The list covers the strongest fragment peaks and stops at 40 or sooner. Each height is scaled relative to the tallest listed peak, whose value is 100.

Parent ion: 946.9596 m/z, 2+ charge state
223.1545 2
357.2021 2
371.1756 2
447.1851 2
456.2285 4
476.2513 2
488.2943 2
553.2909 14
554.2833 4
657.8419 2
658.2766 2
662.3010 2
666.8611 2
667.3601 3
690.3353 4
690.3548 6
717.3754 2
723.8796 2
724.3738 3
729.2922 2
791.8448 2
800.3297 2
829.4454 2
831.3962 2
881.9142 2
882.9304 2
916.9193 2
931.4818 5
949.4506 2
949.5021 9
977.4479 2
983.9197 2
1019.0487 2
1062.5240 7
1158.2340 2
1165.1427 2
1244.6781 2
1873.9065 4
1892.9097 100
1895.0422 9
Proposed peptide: MSLDDGLVMQIHPGSHR
Confidence in the match: high
Other contenders: n/a
Mods: none | Chemical formula: C79H129N25O25S2 | Theoretical neutral mass: 1891.9033 Da | Precursor mass error: +0.7 ppm | Explained intensity: 65% | Protein match: Uronate isomerase (uxaC, B8H5V4) | Taxon: Caulobacter vibrioides | Observed mass: 1891.905 Da
Fragment matches: 447.1851 is b4, 456.2285 is y4, 553.2909 is y5, 657.8419 is y12-17^2, 662.3010 is b12-17^2, 690.3353 is y6, 723.8796 is y13^2, 831.3962 is b8, 931.4818 is y8, 1062.5240 is y9, 1892.9097 is parent

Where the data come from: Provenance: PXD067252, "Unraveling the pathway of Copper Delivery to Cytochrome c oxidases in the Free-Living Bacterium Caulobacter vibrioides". Organism: Caulobacter vibrioides NA1000. Protease for the digest: trypsin. Spectra from timsTOF Pro.